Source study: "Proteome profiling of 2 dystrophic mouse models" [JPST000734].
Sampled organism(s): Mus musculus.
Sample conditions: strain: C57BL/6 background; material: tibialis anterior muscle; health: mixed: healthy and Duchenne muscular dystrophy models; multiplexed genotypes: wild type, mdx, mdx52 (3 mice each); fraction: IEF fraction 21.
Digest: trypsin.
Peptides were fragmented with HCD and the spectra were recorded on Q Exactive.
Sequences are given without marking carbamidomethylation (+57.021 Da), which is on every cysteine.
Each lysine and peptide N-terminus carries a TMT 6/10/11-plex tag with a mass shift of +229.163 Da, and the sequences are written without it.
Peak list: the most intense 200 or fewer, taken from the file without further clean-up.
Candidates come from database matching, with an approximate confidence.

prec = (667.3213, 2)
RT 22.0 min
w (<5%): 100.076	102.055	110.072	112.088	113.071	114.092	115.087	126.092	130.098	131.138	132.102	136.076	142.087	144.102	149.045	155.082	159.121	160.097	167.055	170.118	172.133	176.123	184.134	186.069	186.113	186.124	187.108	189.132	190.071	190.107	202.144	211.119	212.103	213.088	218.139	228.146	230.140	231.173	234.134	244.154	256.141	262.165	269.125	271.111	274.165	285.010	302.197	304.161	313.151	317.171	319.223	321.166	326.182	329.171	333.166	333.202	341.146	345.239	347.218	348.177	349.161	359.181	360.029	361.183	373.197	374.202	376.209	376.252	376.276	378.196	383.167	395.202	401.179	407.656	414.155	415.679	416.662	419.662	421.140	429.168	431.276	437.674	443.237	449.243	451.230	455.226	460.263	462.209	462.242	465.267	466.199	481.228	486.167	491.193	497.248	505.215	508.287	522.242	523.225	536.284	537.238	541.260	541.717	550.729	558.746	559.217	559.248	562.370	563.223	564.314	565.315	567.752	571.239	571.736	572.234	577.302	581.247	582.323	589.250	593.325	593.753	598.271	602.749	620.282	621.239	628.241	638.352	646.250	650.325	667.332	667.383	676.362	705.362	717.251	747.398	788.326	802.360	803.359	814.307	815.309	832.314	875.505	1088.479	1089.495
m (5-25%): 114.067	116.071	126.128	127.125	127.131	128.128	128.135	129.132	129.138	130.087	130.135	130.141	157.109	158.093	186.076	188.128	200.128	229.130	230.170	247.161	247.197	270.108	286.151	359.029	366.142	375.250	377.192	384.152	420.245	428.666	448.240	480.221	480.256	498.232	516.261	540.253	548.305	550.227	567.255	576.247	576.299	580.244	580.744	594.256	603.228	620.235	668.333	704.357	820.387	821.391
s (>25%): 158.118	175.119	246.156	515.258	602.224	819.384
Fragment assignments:
- y1 +R, 175.12
- y2 +A, 246.16
- y3 +D, 361.18
- y5 +PG, 515.26
- b1 +W(+31.99), 448.24
- b2 +Q, 576.30
- b3 +Q, 704.36
- b4 +D, 819.38
- b7 +PGD, 1088.48
- y1-H2O, 157.11
- y1-NH3, 158.09
- y2-H2O, 228.15
- y2-NH3, 229.13
- y4-NH3, 401.18
- y5-H2O, 497.25
- y5-NH3, 498.23
- b4-NH3, 802.36
- a1, 420.25
- a2, 548.31
- a3, 676.36
- internal-DPG, 270.11
- internal-QDP, 341.15
- imm. R-NH3, 112.09
- tag ion, 230.17
- tag reporter, 126.13
- tag reporter, 127.13
- tag reporter, 127.13
- tag reporter, 128.13
- tag reporter, 128.14
- tag reporter, 129.13
- tag reporter, 129.14
- tag reporter, 130.14
- tag reporter, 130.14
- tag reporter, 131.14
- y1 M+1, 176.12
- tag ion M+1, 231.17
- y2 M+1, 247.16
- internal-DPG M+1, 271.11
- b1 M+1, 449.24
- y5 M+1, 516.26
- b2 M+1, 577.30
- b3 M+1, 705.36
- b4-NH3 M+1, 803.36
- b4 M+1, 820.39
- b4 M+2, 821.39
Matches:
  W(+31.99)QQDPGDAR (confidence 90%)
Modified residues: dioxidation on W1
Formula: C53[13C]4H85N16[15N]O20
Precursor error: +1.4 ppm
Matched intensity: 45%
Bonds covered: 7 of 8
Source protein: Alpha-protein kinase 3 (Alpk3, Q924C5)
Protein's organism: Mus musculus
Residues whose order the peaks leave open: P5-G6